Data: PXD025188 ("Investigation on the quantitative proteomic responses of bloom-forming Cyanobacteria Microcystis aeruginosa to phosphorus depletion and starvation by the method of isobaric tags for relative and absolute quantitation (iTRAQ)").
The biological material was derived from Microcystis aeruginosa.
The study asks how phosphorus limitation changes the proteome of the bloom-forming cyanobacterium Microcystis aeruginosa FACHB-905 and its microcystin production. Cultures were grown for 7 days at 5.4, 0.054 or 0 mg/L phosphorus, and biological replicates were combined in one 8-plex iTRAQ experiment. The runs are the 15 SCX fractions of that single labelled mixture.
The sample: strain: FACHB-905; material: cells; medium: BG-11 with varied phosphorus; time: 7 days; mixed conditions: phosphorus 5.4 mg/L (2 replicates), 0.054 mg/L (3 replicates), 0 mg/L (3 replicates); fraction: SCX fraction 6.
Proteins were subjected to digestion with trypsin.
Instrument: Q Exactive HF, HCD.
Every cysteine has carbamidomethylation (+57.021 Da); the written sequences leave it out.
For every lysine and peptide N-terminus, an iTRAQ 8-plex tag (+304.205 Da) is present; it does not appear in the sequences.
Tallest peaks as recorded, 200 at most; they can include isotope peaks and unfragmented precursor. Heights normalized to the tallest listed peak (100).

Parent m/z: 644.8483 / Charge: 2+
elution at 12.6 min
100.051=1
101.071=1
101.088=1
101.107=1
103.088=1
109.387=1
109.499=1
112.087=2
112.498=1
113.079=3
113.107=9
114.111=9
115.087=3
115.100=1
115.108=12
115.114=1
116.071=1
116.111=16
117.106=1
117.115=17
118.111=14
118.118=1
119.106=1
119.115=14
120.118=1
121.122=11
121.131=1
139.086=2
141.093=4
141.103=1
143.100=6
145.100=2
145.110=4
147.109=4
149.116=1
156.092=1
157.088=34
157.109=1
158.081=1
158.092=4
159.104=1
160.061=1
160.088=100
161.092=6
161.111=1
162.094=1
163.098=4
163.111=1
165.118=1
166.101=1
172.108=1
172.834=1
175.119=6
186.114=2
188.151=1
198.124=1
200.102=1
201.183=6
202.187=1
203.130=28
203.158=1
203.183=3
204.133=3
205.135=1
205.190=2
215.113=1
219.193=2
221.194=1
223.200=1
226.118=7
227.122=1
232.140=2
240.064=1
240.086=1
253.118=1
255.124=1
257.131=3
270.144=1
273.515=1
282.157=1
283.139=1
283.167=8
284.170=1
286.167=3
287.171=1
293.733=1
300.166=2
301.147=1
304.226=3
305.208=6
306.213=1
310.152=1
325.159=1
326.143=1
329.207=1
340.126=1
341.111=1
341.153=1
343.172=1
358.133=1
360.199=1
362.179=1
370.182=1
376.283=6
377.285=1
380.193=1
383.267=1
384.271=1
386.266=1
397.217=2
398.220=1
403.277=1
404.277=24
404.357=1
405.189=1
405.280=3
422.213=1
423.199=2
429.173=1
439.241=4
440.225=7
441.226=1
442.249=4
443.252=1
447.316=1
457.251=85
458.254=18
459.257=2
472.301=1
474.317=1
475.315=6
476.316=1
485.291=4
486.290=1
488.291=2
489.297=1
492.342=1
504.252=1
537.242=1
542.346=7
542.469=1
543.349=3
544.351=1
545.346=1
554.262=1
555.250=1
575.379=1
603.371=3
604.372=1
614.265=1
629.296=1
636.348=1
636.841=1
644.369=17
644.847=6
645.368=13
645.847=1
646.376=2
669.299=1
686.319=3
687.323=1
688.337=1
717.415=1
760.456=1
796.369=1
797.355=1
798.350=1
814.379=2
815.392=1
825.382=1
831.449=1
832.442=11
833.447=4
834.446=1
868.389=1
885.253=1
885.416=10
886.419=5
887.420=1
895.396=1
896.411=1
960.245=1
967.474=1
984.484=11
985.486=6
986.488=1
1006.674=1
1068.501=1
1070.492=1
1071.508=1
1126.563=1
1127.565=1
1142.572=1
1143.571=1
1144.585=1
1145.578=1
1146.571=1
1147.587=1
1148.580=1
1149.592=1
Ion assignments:
175.12  y1+
232.14  y2+
360.20  y3+
457.25  y4+
629.30  y6+
686.32  y7+
814.38  y8+
885.42  y9+
404.28  b1+
475.32  b2+
603.37  b3+
717.42  b5+
832.44  b6+
157.11  y1-H2O+
215.11  y2-NH3+
343.17  y3-NH3+
439.24  y4-H2O+
440.23  y4-NH3+
554.26  y5-H2O+
555.25  y5-NH3+
669.30  y7-NH3+
796.37  y8-H2O+
797.36  y8-NH3+
868.39  y9-NH3+
376.28  a1+
447.32  a2+
575.38  a3+
644.85  precursor++
283.14  int PQG
358.13  int QGGD
101.07  imm. Q
112.09  imm. R-NH3
113.11  tag reporter
114.11  tag reporter
115.11  tag reporter
115.11  tag reporter
116.11  tag reporter
117.11  tag reporter
117.12  tag reporter
118.11  tag reporter
118.12  tag reporter
119.11  tag reporter
119.12  tag reporter
120.12  tag reporter
121.12  tag reporter
377.29  a1+ iso1
405.28  b1+ iso1
441.23  y4-NH3+ iso1
458.25  y4+ iso1
459.26  y4+ iso2
476.32  b2+ iso1
604.37  b3+ iso1
687.32  y7+ iso1
833.45  b6+ iso1
834.45  b6+ iso2
886.42  y9+ iso1
887.42  y9+ iso2
Top hit: VAQGGDPQGR
Estimated confidence: 0.99
Not ruled out: none
PTMs: only the fixed ones; Calculated monoisotopic mass: 1287.6838 Da; Intensity explained: 46%; Bond coverage: 9 of 9; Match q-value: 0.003; Protein match: Peptidyl-prolyl cis-trans isomerase (ppiB, B0JTK1); Protein positions: 116-125; Taxon: Microcystis aeruginosa; Order not fixed by the main ion series: none